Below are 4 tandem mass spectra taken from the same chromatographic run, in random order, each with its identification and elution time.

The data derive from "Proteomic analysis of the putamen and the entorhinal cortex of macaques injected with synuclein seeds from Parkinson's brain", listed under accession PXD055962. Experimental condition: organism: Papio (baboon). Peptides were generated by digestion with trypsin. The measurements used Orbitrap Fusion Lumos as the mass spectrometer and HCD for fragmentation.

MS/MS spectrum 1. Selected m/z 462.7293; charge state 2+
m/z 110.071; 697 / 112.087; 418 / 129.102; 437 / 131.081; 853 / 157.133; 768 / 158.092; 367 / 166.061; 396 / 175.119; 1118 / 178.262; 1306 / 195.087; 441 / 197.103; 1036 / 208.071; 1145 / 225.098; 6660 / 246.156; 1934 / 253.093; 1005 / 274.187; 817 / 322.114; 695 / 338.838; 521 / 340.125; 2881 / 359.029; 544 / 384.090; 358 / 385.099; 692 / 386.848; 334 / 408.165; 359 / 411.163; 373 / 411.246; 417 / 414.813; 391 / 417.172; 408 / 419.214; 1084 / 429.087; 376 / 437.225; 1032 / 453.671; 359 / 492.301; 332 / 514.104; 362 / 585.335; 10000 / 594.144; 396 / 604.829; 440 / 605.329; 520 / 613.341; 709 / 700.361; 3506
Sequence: SHDPIEAR
Certainty: very high, 99%
Assigned peaks:
m/z 110.071; 697 <imm(H)> / 112.087; 418 <imm(R-NH3)> / 129.102; 437 <?> / 131.081; 853 <?> / 157.133; 768 <?> / 158.092; 367 <y1-NH3> / 166.061; 396 <?> / 175.119; 1118 <y1> / 178.262; 1306 <?> / 195.087; 441 <?> / 197.103; 1036 <a2> / 208.071; 1145 <?> / 225.098; 6660 <b2> / 246.156; 1934 <y2> / 253.093; 1005 <internal-HD> / 274.187; 817 <?> / 322.114; 695 <b3-H2O> / 338.838; 521 <?> / 340.125; 2881 <b3> / 359.029; 544 <?> / 384.090; 358 <?> / 385.099; 692 <?> / 386.848; 334 <?> / 408.165; 359 <?> / 411.163; 373 <?> / 411.246; 417 <?> / 414.813; 391 <?> / 417.172; 408 <?> / 419.214; 1084 <y7++> / 429.087; 376 <?> / 437.225; 1032 <?> / 453.671; 359 <?> / 492.301; 332 <?> / 514.104; 362 <?> / 585.335; 10000 <y5> / 594.144; 396 <?> / 604.829; 440 <?> / 605.329; 520 <?> / 613.341; 709 <?> / 700.361; 3506 <y6>
Eluted at 17.4 min

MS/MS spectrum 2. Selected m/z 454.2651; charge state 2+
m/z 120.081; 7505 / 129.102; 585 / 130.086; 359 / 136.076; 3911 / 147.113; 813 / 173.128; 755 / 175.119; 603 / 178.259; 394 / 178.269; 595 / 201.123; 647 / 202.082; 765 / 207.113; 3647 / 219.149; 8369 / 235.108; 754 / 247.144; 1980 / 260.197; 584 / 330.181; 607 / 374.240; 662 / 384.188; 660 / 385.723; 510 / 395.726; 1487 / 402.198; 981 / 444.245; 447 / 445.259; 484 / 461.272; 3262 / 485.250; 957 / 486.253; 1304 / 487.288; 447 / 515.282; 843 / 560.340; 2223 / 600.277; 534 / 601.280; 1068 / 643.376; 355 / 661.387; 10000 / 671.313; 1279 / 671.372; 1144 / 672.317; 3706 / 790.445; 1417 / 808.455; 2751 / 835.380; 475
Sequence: VFTVSNIK
Certainty: very high, 99%
Assigned peaks:
m/z 120.081; 7505 <imm(F)> / 129.102; 585 <y1-H2O> / 130.086; 359 <y1-NH3> / 136.076; 3911 <?> / 147.113; 813 <y1> / 173.128; 755 <internal-TV-CO> / 175.119; 603 <?> / 178.259; 394 <?> / 178.269; 595 <?> / 201.123; 647 <internal-TV> / 202.082; 765 <internal-SN> / 207.113; 3647 <?> / 219.149; 8369 <a2> / 235.108; 754 <?> / 247.144; 1980 <b2> / 260.197; 584 <y2> / 330.181; 607 <b3-H2O> / 374.240; 662 <y3> / 384.188; 660 <?> / 385.723; 510 <?> / 395.726; 1487 <y7-H2O++> / 402.198; 981 <internal-TVSN> / 444.245; 447 <y4-NH3> / 445.259; 484 <parent-H2O++> / 461.272; 3262 <y4> / 485.250; 957 <?> / 486.253; 1304 <?> / 487.288; 447 <?> / 515.282; 843 <?> / 560.340; 2223 <y5> / 600.277; 534 <?> / 601.280; 1068 <?> / 643.376; 355 <y6-H2O> / 661.387; 10000 <y6> / 671.313; 1279 <?> / 671.372; 1144 <?> / 672.317; 3706 <?> / 790.445; 1417 <y7-H2O> / 808.455; 2751 <y7> / 835.380; 475 <?>
Eluted at 37.4 min

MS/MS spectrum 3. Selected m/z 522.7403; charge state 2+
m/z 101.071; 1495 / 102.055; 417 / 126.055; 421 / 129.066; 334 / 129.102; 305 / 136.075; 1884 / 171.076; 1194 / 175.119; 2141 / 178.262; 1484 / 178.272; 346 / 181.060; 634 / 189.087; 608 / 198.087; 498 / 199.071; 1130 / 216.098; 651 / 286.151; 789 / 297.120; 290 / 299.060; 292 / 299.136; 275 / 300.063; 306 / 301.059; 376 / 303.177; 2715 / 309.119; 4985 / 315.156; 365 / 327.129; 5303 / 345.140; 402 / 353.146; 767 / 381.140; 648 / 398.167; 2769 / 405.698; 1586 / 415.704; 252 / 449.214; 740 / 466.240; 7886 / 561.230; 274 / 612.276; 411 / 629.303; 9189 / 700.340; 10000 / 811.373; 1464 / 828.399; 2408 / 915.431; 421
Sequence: ESQAYYQR
Certainty: very high, 99%
Assigned peaks:
m/z 101.071; 1495 <imm(Q)> / 102.055; 417 <a1> / 126.055; 421 <?> / 129.066; 334 <?> / 129.102; 305 <?> / 136.075; 1884 <imm(Y)> / 171.076; 1194 <?> / 175.119; 2141 <y1> / 178.262; 1484 <?> / 178.272; 346 <?> / 181.060; 634 <?> / 189.087; 608 <a2> / 198.087; 498 <internal-SQ-H2O> / 199.071; 1130 <b2-H2O> / 216.098; 651 <internal-SQ> / 286.151; 789 <y2-NH3> / 297.120; 290 <?> / 299.060; 292 <?> / 299.136; 275 <?> / 300.063; 306 <?> / 301.059; 376 <?> / 303.177; 2715 <y2> / 309.119; 4985 <?> / 315.156; 365 <y4++> / 327.129; 5303 <b3-H2O> / 345.140; 402 <b3> / 353.146; 767 <?> / 381.140; 648 <?> / 398.167; 2769 <b4-H2O> / 405.698; 1586 <?> / 415.704; 252 <?> / 449.214; 740 <y3-NH3> / 466.240; 7886 <y3> / 561.230; 274 <b5-H2O> / 612.276; 411 <y4-NH3> / 629.303; 9189 <y4> / 700.340; 10000 <y5> / 811.373; 1464 <y6-NH3> / 828.399; 2408 <y6> / 915.431; 421 <y7>
Eluted at 20.3 min

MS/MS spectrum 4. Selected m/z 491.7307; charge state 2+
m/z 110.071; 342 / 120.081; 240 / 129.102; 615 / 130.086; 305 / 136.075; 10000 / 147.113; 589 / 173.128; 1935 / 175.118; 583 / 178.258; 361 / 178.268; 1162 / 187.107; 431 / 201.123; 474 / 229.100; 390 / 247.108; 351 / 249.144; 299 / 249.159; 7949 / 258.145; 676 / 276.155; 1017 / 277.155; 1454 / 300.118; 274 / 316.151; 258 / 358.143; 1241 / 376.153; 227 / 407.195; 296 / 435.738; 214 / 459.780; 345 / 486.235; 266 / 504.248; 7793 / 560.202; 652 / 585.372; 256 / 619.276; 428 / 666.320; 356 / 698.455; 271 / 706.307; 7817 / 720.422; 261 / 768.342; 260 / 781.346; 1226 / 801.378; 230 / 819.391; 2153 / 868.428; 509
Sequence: YLSDPMEK
Certainty: very high, 99%
Assigned peaks:
m/z 110.071; 342 <?> / 120.081; 240 <?> / 129.102; 615 <y1-H2O> / 130.086; 305 <y1-NH3> / 136.075; 10000 <imm(Y)> / 147.113; 589 <y1> / 173.128; 1935 <internal-LS-CO> / 175.118; 583 <?> / 178.258; 361 <?> / 178.268; 1162 <?> / 187.107; 431 <?> / 201.123; 474 <internal-LS> / 229.100; 390 <internal-PM> / 247.108; 351 <?> / 249.144; 299 <?> / 249.159; 7949 <a2> / 258.145; 676 <y2-H2O> / 276.155; 1017 <y2> / 277.155; 1454 <b2> / 300.118; 274 <internal-SDP> / 316.151; 258 <internal-LSD> / 358.143; 1241 <internal-PME> / 376.153; 227 <?> / 407.195; 296 <y3> / 435.738; 214 <?> / 459.780; 345 <?> / 486.235; 266 <y4-H2O> / 504.248; 7793 <y4> / 560.202; 652 <?> / 585.372; 256 <?> / 619.276; 428 <y5> / 666.320; 356 <?> / 698.455; 271 <?> / 706.307; 7817 <y6> / 720.422; 261 <?> / 768.342; 260 <?> / 781.346; 1226 <?> / 801.378; 230 <y7-H2O> / 819.391; 2153 <y7> / 868.428; 509 <?>
Eluted at 33.1 min